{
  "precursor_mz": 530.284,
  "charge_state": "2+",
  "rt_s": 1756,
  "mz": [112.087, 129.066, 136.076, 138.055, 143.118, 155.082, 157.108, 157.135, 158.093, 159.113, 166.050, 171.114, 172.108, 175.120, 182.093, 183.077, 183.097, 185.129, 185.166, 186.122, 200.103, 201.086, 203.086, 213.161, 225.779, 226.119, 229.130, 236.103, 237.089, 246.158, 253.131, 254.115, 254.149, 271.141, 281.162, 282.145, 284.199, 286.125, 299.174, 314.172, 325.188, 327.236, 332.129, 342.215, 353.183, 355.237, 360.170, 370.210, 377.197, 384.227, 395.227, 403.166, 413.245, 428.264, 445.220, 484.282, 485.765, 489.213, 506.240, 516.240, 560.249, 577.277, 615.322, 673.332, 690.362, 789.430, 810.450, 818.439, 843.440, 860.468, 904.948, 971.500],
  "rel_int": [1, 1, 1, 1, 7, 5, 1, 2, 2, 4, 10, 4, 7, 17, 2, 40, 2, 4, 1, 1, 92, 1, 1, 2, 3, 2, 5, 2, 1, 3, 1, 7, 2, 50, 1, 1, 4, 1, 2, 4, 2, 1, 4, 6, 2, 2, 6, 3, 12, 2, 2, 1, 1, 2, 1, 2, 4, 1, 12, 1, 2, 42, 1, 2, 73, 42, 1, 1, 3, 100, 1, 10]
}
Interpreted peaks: y1 175.120; y2 246.158; y3 377.197; y4 506.240; y5 577.277; y6 690.362; y7 789.430; y8 860.468; b2 200.103; b3 271.141; b4 370.210; y1-H2O 157.108; y1-NH3 158.093; y2-NH3 229.130; y3-NH3 360.170; y4-NH3 489.213; y5-NH3 560.249; y6-NH3 673.332; y8-NH3 843.440; y9-NH3 971.500; y9-H2O 2+ 485.765; b2-H2O 182.093; b2-NH3 183.077; b3-H2O 253.131; b3-NH3 254.115; b4-NH3 353.183; a2 172.108; a4 342.215; AV-CO internal 143.118; LA-CO internal 157.135; AV internal 171.114; LA internal 185.129; VL-CO internal 185.166; AE internal 201.086; MA internal 203.086; VL internal 213.161; AVL internal 284.199; QAV internal 299.174; LAE internal 314.172; AEM internal 332.129; AVLA internal 355.237; AEMA internal 403.166; imm(R-NH3) 112.087
Proposed peptides:
  AQAVLAEMAR (99%)
Modified residues: none
Calculated monoisotopic mass: 1058.5543 Da
Explained intensity: 91%
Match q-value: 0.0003

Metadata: The origin of the sample is Triticum aestivum. GFP-tagged wheat proteins TaRACK1B, TaSGT1 and TaHSP90 were transiently expressed in wheat protoplasts and immunoprecipitated to identify their co-purifying interacting proteins by LC-MS/MS. Each run holds the pull-down of one bait protein. Conditions of this sample: material: protoplasts; genotype: transient expression of TaSGT1-GFP; treatment: bait TaSGT1-GFP; time: 16 h after transfection; extract: immunoprecipitation eluate. Digestion protease: trypsin. These are HCD spectra.